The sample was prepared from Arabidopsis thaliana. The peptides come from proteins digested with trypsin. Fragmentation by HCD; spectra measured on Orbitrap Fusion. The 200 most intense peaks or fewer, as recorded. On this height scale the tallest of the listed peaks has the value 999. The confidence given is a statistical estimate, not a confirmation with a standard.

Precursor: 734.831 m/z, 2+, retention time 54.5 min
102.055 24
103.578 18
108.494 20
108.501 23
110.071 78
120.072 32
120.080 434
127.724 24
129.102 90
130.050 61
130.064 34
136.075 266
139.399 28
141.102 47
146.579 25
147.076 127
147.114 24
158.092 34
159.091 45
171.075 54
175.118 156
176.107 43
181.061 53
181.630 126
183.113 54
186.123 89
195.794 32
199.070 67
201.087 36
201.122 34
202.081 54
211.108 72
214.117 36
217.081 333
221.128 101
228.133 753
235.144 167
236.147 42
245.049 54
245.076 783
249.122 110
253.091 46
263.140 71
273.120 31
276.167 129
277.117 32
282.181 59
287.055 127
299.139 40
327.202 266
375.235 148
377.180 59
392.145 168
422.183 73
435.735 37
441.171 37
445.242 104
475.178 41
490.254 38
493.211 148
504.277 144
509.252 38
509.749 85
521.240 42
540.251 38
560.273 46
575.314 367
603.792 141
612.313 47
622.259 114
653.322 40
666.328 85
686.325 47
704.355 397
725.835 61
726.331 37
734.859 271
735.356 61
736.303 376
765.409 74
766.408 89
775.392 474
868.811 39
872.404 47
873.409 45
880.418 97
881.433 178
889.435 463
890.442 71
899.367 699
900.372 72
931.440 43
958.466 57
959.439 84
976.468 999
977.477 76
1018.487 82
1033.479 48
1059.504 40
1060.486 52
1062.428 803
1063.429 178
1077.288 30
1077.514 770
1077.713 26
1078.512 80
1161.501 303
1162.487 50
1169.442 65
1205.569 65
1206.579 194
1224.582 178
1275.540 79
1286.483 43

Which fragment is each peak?
y1 +R = 175.12; y2 +T = 276.17; y3 +V = 375.24; y4 +E = 504.28; y5 +A = 575.31; y6 +E = 704.36; y7 +A = 775.39; y8 +N = 889.44; y9 +S = 976.47; y10 +T = 1077.51; y11 +F = 1224.58; b2 +DE = 245.08; b3 +F = 392.15; y1-17 = 158.09; y8-17 = 872.40; y9-17 = 959.44; y10-18 = 1059.50; y10-17 = 1060.49; y11-18 = 1206.58; y11-18(2+) = 603.79; b4-18 = 475.18; a2 = 217.08; internal VT-18 = 183.11; internal AE = 201.09; internal VT = 201.12; internal SN = 202.08; internal FT-28 = 221.13; internal FT = 249.12; internal SNA = 273.12; internal EF = 277.12; immonium E = 102.06; immonium F = 120.08; y8-17 iso1 = 873.41; y8 iso1 = 890.44; y9 iso1 = 977.48; y10 iso1 = 1078.51

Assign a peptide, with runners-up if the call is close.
{"DEFTSNAEAEVTR": "high"}